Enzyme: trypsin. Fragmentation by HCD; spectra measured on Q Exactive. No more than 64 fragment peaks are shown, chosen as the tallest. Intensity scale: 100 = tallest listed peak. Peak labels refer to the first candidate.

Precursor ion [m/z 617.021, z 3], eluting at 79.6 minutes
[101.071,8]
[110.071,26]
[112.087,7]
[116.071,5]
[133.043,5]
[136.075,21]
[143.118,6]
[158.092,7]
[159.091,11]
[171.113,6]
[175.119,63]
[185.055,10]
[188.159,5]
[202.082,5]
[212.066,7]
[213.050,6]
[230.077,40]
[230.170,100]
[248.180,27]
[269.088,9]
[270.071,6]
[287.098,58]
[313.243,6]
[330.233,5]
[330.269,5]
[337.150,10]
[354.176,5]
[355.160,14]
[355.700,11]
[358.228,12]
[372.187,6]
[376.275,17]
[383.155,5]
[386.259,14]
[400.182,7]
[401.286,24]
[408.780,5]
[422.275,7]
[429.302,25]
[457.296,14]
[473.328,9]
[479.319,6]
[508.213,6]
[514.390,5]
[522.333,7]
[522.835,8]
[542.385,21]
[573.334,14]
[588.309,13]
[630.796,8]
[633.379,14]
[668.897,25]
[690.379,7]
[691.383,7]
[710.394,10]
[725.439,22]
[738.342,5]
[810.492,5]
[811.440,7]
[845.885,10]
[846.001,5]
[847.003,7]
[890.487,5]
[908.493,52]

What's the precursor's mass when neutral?
Taking the proton mass 1.00728 off the m/z and then multiplying by 3 gives 1848.041 Da.

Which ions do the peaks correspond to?
175.12 y1 | 401.29 y3 | 573.33 y5 | 710.39 y6 | 355.70 y6++ | 811.44 y7 | 908.49 y8 | 633.38 y9++ | 668.90 y10++ | 725.44 y11++ | 810.49 y13++ | 230.08 b2 | 287.10 b3 | 400.18 b4 | 158.09 y1-NH3 | 890.49 y8-H2O | 212.07 b2-H2O | 213.05 b2-NH3 | 269.09 b3-H2O | 270.07 b3-NH3 | 383.16 b4-NH3 | 202.08 a2 | 372.19 a4 | 143.12 internal GL-CO | 171.11 internal GL | 429.30 internal AK(tmt) | 508.21 internal PTHGD | 542.39 internal LAK(tmt) | 110.07 immonium H | 112.09 immonium R-NH3 | 230.17 cleaved tag

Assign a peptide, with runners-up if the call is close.
DNGLLAK(tmt)PTHGDIIR - 99%

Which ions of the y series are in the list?
y1, y3, y5, y6, y7, y8, y9, y10, y11 and y13.

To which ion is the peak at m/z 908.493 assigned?
m/z 908.493 is due to y8, that is, the last 8 residues (PTHGDIIR), charge 1+.

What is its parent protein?
Ornithine aminotransferase, mitochondrial (Oat, P29758), residues 399 to 413.

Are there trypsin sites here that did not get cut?
No missed cleavages.